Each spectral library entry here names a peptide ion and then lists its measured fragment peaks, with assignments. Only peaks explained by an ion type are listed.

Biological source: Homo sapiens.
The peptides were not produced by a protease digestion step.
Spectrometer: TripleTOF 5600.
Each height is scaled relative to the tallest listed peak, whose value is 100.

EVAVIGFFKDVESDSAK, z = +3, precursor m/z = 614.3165
120.081 30 imm F
129.101 17 y1-H2O
201.122 38 a2
229.117 18 b2
282.143 17 b3-H2O
300.154 9 b3
305.182 12 y3
381.217 19 b4-H2O
399.221 9 b4
494.289 8 b5-H2O
507.240 8 y5
563.278 10 y10++
665.318 69 y12++
721.854 100 y13++
735.354 15 y7
771.385 19 y14++
806.911 35 y15++
850.383 16 y8
978.472 17 y9
1125.537 26 y10
1329.626 8 y12
1541.798 14 y14
1612.844 21 y15
Match confidence: very high

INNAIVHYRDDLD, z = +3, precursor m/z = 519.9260
211.106 16 b2-NH3
300.129 35 internal-NNA
722.849 71 y12++
796.354 22 y6
933.409 35 y7
1032.476 56 y8
1145.566 20 y9
1216.589 20 y10
1330.622 32 y11
1424.745 25 b12
1427.668 25 y12-NH3
1444.662 100 y12
Match confidence: very high